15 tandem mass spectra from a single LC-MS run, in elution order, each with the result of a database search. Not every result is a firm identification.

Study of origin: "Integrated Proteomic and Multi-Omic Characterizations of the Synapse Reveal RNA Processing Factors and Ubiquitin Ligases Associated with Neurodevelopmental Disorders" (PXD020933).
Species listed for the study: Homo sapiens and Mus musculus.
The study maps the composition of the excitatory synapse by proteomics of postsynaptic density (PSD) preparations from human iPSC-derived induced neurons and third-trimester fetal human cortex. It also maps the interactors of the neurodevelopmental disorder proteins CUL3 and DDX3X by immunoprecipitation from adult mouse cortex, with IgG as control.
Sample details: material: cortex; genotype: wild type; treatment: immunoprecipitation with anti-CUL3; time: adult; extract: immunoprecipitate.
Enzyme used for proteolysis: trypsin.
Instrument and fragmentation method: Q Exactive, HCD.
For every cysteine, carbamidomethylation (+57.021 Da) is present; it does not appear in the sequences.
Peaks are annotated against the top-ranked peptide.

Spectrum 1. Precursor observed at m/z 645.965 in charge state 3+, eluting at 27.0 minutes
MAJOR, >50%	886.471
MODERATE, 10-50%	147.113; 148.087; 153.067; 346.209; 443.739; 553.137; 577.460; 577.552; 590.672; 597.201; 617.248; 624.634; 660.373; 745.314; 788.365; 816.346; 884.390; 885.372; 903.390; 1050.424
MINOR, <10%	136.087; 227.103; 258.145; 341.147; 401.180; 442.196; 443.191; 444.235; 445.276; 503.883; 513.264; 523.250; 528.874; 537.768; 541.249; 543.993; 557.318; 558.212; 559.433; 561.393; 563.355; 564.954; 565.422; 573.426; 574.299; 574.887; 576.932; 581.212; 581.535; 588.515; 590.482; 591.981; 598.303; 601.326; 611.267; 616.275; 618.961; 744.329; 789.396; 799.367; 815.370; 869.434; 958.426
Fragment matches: 147.113 [y1+ +K]; 346.209 [y3+ +AQ]; 445.276 [y4+ +V]; 660.373 [y6+ +NT]; 789.396 [y7+ +E]; 886.471 [y8+ +P]; 443.739 [y8++]; 401.180 [b3+ +ERN(deam)]; 617.248 [b5+ +TD]; 745.314 [b6+ +Q]; 816.346 [b7+ +A]; 903.390 [b8+ +S]; 1050.424 [b9+ +M(ox)]; 258.145 [y2-NH3+]; 869.434 [y8-NH3+]; 885.372 [b8-H2O+]; 443.191 [b8-H2O++]; 624.634 [parent-CH4SO+++]; 227.103 [int. PE]; 341.147 [int. PEN]; 442.196 [int. PENT]
Putative IDs:
- ERN(deam)TDQASM(ox)PENTVAQK (medium)
- ERNTDQ(deam)ASM(ox)PENTVAQK (very low)
These differ only in where the modification sits.
Precursor neutral mass: 1934.873 Da

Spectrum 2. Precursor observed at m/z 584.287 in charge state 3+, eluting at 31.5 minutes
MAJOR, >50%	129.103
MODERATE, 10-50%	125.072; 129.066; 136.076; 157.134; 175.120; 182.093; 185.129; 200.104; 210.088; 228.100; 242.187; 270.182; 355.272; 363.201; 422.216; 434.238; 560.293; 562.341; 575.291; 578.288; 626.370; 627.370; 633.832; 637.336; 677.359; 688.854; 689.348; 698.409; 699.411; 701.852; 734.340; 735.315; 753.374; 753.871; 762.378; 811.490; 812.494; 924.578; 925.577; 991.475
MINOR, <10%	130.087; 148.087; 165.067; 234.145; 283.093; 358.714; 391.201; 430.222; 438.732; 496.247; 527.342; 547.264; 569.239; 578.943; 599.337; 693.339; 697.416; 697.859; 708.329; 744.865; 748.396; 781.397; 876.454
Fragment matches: 175.120 [y1+ +R]; 363.201 [y3+ +ST]; 434.238 [y4+ +A]; 562.341 [y5+ +K]; 677.359 [y6+ +D]; 748.396 [y7+ +A]; 876.454 [y8+ +Q]; 438.732 [y8++]; 991.475 [y9+ +D]; 496.247 [y9++]; 560.293 [y10++ +K]; 633.832 [y11++ +F]; 697.859 [y12++ +Q]; 762.378 [y13++ +E]; 228.100 [b2+ +(ac)-NA]; 430.222 [y8-NH3++]; 688.854 [y12-H2O++]; 689.348 [y12-NH3++]; 753.374 [y13-H2O++]; 753.871 [y13-NH3++]; 210.088 [b2-H2O+]; 129.066 [a1+]; 200.104 [a2+]; 578.288 [parent-H2O+++]; 391.201 [int. FKD]
Putative IDs:
- (ac)-NAEQFKDQADKASTR (fairly high)
Molecular formula: C72H115N23O28
From protein: Myosin-9 (Myh9, Q8VDD5)
Protein positions: 1857-1871
Precursor neutral mass: 1749.839 Da

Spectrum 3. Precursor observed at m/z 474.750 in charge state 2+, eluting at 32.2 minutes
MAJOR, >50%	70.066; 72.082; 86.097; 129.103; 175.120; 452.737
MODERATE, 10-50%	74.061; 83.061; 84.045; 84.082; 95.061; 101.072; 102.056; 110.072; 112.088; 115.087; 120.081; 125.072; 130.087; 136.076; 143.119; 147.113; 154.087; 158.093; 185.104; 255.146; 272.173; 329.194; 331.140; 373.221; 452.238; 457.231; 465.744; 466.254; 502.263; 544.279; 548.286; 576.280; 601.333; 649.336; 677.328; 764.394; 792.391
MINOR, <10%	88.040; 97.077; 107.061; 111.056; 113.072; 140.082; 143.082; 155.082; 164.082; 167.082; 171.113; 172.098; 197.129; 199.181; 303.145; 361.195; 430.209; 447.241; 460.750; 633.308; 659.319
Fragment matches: 175.120 [y1+ +R]; 272.173 [y2+ +P]; 373.221 [y3+ +T]; 502.263 [y4+ +E]; 601.333 [y5+ +V]; 764.394 [y6+ +Y]; 185.104 [b1+ +(fo)-R]; 447.241 [b3+ +YV]; 576.280 [b4+ +E]; 677.328 [b5+ +T]; 158.093 [y1-NH3+]; 255.146 [y2-NH3+]; 331.140 [b2-NH3+]; 430.209 [b3-NH3+]; 659.319 [b5-H2O+]; 548.286 [a4+]; 649.336 [a5+]; 465.744 [parent-H2O++]; 70.066 [imm P]; 72.082 [imm V]; 74.061 [imm T]; 84.045 [imm E-H2O]; 102.056 [imm E]; 112.088 [imm R-NH3]; 136.076 [imm Y]
Putative IDs:
- (fo)-RYVETPR (fairly high)
Molecular formula: C41H65N13O13
Precursor neutral mass: 947.485 Da

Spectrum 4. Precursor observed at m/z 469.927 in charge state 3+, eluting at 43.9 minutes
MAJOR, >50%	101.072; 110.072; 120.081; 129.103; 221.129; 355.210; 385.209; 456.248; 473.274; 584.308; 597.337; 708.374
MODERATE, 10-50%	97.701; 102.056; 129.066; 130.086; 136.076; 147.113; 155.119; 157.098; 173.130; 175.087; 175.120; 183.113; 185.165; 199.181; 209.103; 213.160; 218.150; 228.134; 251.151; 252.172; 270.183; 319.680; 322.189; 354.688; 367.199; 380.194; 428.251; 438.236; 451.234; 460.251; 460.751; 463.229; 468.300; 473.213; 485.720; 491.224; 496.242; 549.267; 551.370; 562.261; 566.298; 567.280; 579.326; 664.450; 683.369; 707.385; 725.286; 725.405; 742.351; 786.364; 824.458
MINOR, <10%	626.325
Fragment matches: 147.113 [y1+ +K]; 218.150 [y2+ +A]; 355.210 [y3+ +H]; 468.300 [y4+ +L]; 597.337 [y5+ +E]; 725.405 [y6+ +Q]; 824.458 [y7+ +V]; 157.098 [b1+ +(fo)-K]; 270.183 [b2+ +L]; 385.209 [b3+ +D]; 456.248 [b4+ +A]; 584.308 [b5+ +Q]; 683.369 [b6+ +V]; 130.086 [y1-NH3+]; 579.326 [y5-H2O+]; 707.385 [y6-H2O+]; 708.374 [y6-NH3+]; 354.688 [y6-NH3++]; 252.172 [b2-H2O+]; 367.199 [b3-H2O+]; 438.236 [b4-H2O+]; 566.298 [b5-H2O+]; 567.280 [b5-NH3+]; 129.103 [a1+]; 428.251 [a4+]; 209.103 [int. HA]; 228.134 [int. QV]; 251.151 [int. LH]; 322.189 [int. LHA]; 380.194 [int. ELH]; 451.234 [int. ELHA]; 101.072 [imm Q]; 102.056 [imm E]; 110.072 [imm H]
Putative IDs:
- (fo)-KLDAQVQELHAK (fairly high)
Molecular formula: C61H102N18O20
Precursor neutral mass: 1406.759 Da

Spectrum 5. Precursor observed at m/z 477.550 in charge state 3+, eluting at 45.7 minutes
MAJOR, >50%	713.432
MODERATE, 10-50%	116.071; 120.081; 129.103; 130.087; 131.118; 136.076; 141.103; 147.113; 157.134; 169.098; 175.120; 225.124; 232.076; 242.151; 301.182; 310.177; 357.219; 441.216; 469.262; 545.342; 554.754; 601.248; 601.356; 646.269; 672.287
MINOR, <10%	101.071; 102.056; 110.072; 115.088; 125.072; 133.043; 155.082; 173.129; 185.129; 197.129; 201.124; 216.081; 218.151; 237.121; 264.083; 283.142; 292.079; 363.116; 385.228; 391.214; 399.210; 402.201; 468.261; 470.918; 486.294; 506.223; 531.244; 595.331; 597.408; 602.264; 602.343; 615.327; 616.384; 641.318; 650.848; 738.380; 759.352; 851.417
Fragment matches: 147.113 [y1+ +K]; 310.177 [y2+ +Y]; 441.216 [y3+ +M]; 601.248 [y4+ +C]; 672.287 [y5+ +A]; 402.201 [b4+]; 531.244 [b5+ +E]; 646.269 [b6+ +D]; 759.352 [b7+ +L]; 129.103 [y1-H2O+]; 130.087 [y1-NH3+]; 506.223 [y8-H2O++]; 283.142 [b3-H2O+]; 363.116 [int. ACM]; 102.056 [imm E]; 133.043 [imm C(cam)]; 136.076 [imm Y]
Putative IDs:
- N(deam)GKTEDLACMYK (fairly high)
Molecular formula: C59H95N15O22S2
Precursor neutral mass: 1429.628 Da

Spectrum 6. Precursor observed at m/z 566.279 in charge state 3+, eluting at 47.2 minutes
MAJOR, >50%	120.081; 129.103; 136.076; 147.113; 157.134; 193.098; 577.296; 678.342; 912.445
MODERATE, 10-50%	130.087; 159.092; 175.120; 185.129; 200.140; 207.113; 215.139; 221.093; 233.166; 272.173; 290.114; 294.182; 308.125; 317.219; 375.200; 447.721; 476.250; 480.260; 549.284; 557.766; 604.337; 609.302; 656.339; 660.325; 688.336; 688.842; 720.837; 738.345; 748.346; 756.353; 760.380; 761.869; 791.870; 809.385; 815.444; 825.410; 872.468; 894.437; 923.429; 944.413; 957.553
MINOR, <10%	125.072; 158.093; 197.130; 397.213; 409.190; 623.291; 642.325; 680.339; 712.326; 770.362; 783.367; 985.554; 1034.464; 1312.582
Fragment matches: 147.113 [y1+ +K]; 294.182 [y2+ +F]; 480.260 [y3+ +W]; 609.302 [y4+ +E]; 738.345 [y5+ +E]; 809.385 [y6+ +A]; 923.429 [y7+ +N]; 720.837 [y11++]; 756.353 [y12++ +A]; 791.870 [y13++ +A]; 185.129 [b2+ +LA]; 129.103 [y1-H2O+]; 130.087 [y1-NH3+]; 1034.464 [y8-NH3+]; 712.326 [y11-NH3++]; 783.367 [y13-NH3++]; 157.134 [a2+]; 120.081 [imm F]; 159.092 [imm W]
Putative IDs:
- LAAKNM(ox)QNAEEWFK via the M+1 peak (high)
Molecular formula: C75H114N20O23S
Precursor neutral mass: 1695.815 Da (M+1 peak)

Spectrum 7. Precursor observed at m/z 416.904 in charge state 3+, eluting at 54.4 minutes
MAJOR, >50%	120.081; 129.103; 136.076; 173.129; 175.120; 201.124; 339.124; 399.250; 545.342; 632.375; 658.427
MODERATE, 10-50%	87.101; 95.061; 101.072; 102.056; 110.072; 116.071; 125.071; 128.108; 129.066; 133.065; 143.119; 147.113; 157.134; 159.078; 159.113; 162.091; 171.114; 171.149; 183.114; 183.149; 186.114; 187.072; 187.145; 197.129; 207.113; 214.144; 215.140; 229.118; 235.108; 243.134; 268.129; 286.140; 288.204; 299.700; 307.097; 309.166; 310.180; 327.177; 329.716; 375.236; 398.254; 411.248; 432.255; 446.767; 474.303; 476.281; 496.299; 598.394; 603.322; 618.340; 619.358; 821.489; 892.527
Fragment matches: 175.120 [y1+ +R]; 288.204 [y2+ +L]; 545.342 [y4+ +EK]; 658.427 [y5+ +L]; 329.716 [y5++]; 821.489 [y6+ +Y]; 411.248 [y6++]; 892.527 [y7+ +A]; 446.767 [y7++]; 496.299 [y8++ +V]; 129.066 [b2+ +AG]; 101.072 [a2+]; 286.140 [int. GQ(deam)V]; 102.056 [imm E]; 136.076 [imm Y]
Putative IDs:
- AGQ(deam)VAYLEKLR (fairly high)
Molecular formula: C56H93N15O17
Precursor neutral mass: 1247.690 Da

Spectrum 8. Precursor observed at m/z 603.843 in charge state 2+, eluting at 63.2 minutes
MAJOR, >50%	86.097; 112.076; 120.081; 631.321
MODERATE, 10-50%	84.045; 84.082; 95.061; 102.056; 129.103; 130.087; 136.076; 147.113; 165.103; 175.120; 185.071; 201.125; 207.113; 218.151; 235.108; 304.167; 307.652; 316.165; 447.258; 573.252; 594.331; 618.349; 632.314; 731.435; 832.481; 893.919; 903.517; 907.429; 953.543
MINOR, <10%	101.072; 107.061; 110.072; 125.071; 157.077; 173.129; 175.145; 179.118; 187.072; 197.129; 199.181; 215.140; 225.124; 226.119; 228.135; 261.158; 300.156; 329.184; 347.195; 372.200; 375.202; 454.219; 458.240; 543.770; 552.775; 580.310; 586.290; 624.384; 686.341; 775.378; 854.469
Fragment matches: 147.113 [y1+ +K]; 218.151 [y2+ +A]; 347.195 [y3+ +E]; 618.349 [y6+ +SAL]; 731.435 [y7+ +I]; 832.481 [y8+ +T]; 903.517 [y9+ +A]; 304.167 [b2+ +(fo)-FK]; 375.202 [b3+ +A]; 129.103 [y1-H2O+]; 130.087 [y1-NH3+]; 201.125 [y2-NH3+]; 329.184 [y3-H2O+]; 458.240 [b4-H2O+]; 84.045 [imm E-H2O]; 84.082 [imm K-NH3]; 86.097 [imm L/I]; 102.056 [imm E]; 120.081 [imm F]
Putative IDs:
- (fo)-FKATISALEAK (low)
- FK(fo)ATISALEAK (low)
These differ only in where the modification sits.
Precursor neutral mass: 1205.671 Da

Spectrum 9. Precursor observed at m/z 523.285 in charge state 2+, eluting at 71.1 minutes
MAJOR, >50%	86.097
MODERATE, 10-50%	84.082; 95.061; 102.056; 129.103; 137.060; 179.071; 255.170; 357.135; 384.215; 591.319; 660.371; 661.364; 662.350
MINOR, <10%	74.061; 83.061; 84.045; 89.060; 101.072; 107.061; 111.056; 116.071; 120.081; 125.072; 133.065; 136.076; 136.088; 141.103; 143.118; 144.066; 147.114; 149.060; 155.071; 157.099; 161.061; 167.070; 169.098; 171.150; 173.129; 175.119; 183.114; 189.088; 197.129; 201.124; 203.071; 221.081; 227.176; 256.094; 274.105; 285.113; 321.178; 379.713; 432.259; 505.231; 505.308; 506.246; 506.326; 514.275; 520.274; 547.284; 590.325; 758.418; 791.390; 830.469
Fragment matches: 147.114 [y1+ +K]; 321.178 [y3+ +SS]; 520.274 [y5+ +AQ]; 591.319 [y6+ +A]; 662.350 [y7+ +A]; 791.390 [y8+ +E]; 255.170 [b2+ +(fo)-LL]; 384.215 [b3+ +E]; 129.103 [y1-H2O+]; 227.176 [a2+]; 514.275 [parent-H2O++]; 84.045 [imm E-H2O]; 84.082 [imm K-NH3]; 86.097 [imm L/I]; 101.072 [imm Q]; 102.056 [imm E]
Putative IDs:
- (fo)-LLEAAAQSSK (fairly high)
Molecular formula: C44H76N12O17
From protein: Plectin (Plec, Q9QXS1)
Protein positions: 4607-4616
Precursor neutral mass: 1044.555 Da

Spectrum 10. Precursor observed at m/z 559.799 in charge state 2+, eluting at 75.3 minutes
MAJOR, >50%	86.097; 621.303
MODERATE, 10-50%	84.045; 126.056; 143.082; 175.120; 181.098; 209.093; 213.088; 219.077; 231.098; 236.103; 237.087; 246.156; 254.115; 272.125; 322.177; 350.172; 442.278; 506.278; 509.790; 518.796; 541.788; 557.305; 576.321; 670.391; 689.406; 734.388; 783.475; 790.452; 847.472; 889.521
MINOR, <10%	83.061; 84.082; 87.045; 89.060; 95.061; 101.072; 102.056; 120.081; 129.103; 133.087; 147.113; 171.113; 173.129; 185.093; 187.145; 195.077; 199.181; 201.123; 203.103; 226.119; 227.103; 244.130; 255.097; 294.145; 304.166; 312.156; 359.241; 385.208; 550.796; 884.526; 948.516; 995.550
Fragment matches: 175.120 [y1+ +R]; 246.156 [y2+ +A]; 359.241 [y3+ +I]; 506.278 [y4+ +M(ox)]; 621.303 [y5+ +D]; 734.388 [y6+ +L]; 847.472 [y7+ +L]; 948.516 [y8+ +T]; 272.125 [b2+ +(ac)-QT]; 385.208 [b3+ +L]; 442.278 [y4-CH4SO+]; 557.305 [y5-CH4SO+]; 670.391 [y6-CH4SO+]; 783.475 [y7-CH4SO+]; 884.526 [y8-CH4SO+]; 254.115 [b2-H2O+]; 255.097 [b2-NH3+]; 143.082 [a1+]; 244.130 [a2+]; 550.796 [parent-H2O++]; 84.045 [imm Q-NH3]; 86.097 [imm L/I]; 101.072 [imm Q]
Putative IDs:
- (ac)-QTLLDM(ox)IAR (fairly high)
Molecular formula: C47H83N13O16S
Precursor neutral mass: 1117.583 Da

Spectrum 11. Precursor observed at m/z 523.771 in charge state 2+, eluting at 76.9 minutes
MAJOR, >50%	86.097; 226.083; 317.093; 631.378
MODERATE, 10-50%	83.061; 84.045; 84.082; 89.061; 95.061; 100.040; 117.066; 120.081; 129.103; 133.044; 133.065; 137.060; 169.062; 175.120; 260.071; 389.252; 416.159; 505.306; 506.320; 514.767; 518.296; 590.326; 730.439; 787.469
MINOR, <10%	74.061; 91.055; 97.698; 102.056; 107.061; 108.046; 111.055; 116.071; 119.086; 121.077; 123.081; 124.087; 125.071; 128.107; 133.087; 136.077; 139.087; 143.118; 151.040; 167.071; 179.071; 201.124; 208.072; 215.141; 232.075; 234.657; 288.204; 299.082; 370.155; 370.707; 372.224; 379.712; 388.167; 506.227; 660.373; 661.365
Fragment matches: 175.120 [y1+ +R]; 288.204 [y2+ +I]; 389.252 [y3+ +T]; 518.296 [y4+ +E]; 631.378 [y5+ +L]; 730.439 [y6+ +V]; 787.469 [y7+ +G]; 100.040 [b1+ +(fo)-A]; 260.071 [b2+ +C]; 317.093 [b3+ +G]; 416.159 [b4+ +V]; 372.224 [y3-NH3+]; 299.082 [b3-H2O+]; 232.075 [a2+]; 388.167 [a4+]; 514.767 [parent-H2O++]; 215.141 [int. TI]; 74.061 [imm T]; 84.045 [imm E-H2O]; 86.097 [imm L/I]; 102.056 [imm E]; 133.044 [imm C(cam)]
Putative IDs:
- (fo)-ACGVLETIR (fairly high)
Molecular formula: C43H75N13O15S
Precursor neutral mass: 1045.527 Da

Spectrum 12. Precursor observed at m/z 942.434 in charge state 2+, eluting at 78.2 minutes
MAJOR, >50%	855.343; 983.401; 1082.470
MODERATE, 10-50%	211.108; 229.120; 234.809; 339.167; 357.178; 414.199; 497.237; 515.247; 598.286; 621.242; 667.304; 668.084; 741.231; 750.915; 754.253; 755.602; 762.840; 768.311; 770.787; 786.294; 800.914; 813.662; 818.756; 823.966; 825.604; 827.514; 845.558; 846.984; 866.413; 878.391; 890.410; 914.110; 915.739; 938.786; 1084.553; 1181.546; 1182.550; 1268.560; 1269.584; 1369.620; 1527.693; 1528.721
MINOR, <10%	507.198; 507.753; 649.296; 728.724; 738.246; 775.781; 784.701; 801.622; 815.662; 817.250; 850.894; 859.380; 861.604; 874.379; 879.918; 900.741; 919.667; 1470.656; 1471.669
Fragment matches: 507.198 [y4+]; 621.242 [y5+ +N]; 768.311 [y6+ +F]; 855.343 [y7+ +S]; 983.401 [y8+ +Q]; 1082.470 [y9+ +V]; 1181.546 [y10+ +V]; 1369.620 [y12+ +TS]; 1470.656 [y13+ +T]; 1527.693 [y14+ +G]; 229.120 [b2+ +(fo)-VT]; 357.178 [b3+ +Q]; 414.199 [b4+ +G]; 515.247 [b5+ +T]; 211.108 [b2-H2O+]; 339.167 [b3-H2O+]; 497.237 [b5-H2O+]; 598.286 [b6-H2O+]; 1182.550 [y10+ 13C]; 1471.669 [y13+ 13C]
Putative IDs:
- (fo)-VTQGTTSVVQSFNRGDC (fairly high)
Molecular formula: C76H122N24O30S
Precursor neutral mass: 1882.853 Da

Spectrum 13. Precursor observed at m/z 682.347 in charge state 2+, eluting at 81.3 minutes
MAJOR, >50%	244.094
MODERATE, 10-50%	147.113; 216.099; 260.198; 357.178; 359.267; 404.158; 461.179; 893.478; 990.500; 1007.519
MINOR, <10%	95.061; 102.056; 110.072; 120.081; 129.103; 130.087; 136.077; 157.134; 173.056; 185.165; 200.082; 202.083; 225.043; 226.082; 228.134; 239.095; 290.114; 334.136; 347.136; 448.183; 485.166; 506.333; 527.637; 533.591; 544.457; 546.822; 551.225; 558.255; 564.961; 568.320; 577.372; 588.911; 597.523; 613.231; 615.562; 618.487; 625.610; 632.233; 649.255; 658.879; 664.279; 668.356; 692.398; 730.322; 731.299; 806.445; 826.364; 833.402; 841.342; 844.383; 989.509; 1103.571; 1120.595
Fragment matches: 147.113 [y1+ +K]; 260.198 [y2+ +L]; 359.267 [y3+ +V]; 506.333 [y4+ +F]; 577.372 [y5+ +A]; 692.398 [y6+ +D]; 806.445 [y7+ +N]; 893.478 [y8+ +S]; 1007.519 [y9+ +N]; 1120.595 [y10+ +L]; 173.056 [b2+ +(fo)-SG]; 244.094 [b3+ +A]; 357.178 [b4+ +L]; 558.255 [b6+ +NS]; 129.103 [y1-H2O+]; 130.087 [y1-NH3+]; 989.509 [y9-H2O+]; 990.500 [y9-NH3+]; 1103.571 [y10-NH3+]; 226.082 [b3-H2O+]; 841.342 [b9-NH3+]; 216.099 [a3+]; 202.083 [int. NS]; 228.134 [int. LN]; 448.183 [int. NDAF]; 120.081 [imm F]
Putative IDs:
- (fo)-SGALNSNDAFVLK (medium)
- S(fo)GALNSNDAFVLK (very low)
These differ only in where the modification sits.
From protein: Gelsolin (Gsn, P13020)
Protein positions: 583-595
Precursor neutral mass: 1362.679 Da

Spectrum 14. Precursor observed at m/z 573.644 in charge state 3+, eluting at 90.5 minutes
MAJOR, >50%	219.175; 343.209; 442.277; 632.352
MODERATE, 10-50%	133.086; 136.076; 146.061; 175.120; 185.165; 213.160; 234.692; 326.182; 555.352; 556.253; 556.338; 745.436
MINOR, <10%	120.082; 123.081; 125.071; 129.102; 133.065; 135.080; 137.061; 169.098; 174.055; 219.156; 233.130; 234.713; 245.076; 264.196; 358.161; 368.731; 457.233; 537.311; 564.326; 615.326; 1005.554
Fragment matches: 175.120 [y1+ +R]; 343.209 [y3+ +PA]; 442.277 [y4+ +V]; 632.352 [y5+ +W(kyn)]; 745.436 [y6+ +I]; 1005.554 [y8+ +PY]; 213.160 [b2+ +VI]; 457.233 [b4+ +ED]; 326.182 [y3-NH3+]; 615.326 [y5-NH3+]; 185.165 [a2+]; 169.098 [int. PA]; 245.076 [int. ED]; 358.161 [int. IED]; 136.076 [imm Y]
Putative IDs:
- VIEDLSGPYIW(kyn)VPAR (fairly high)
Molecular formula: C80H123N19O23
Precursor neutral mass: 1717.910 Da

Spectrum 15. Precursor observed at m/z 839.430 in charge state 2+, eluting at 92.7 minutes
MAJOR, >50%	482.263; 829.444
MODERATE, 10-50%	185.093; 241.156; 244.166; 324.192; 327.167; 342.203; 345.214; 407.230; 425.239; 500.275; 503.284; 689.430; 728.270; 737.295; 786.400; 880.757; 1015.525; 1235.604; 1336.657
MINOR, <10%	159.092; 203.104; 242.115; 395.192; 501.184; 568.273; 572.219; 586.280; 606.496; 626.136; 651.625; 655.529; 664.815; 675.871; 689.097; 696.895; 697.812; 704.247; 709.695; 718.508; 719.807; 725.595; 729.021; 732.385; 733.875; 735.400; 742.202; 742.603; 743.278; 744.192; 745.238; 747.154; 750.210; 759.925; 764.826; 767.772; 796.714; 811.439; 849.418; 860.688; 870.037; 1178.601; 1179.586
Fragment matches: 244.166 [y2+ +PK]; 345.214 [y3+ +T]; 503.284 [y5+ +SA]; 732.385 [y7+ +TQ]; 829.444 [y8+ +P]; 1015.525 [y9+ +W]; 1178.601 [y10+ +Y]; 1235.604 [y11+ +G]; 1336.657 [y12+ +T]; 241.156 [b2+ +(fo)-VL]; 342.203 [b3+ +T]; 500.275 [b5+ +TG]; 849.418 [b7+ +YW]; 811.439 [y8-H2O+]; 324.192 [b3-H2O+]; 425.239 [b4-H2O+]; 482.263 [b5-H2O+]; 185.093 [int. TT-H2O]; 203.104 [int. TT]; 327.167 [int. PTQ]; 159.092 [imm W]
Putative IDs:
- (fo)-VLTTGYWPTQSATPK (fairly high)
Molecular formula: C77H116N18O24
Precursor neutral mass: 1676.845 Da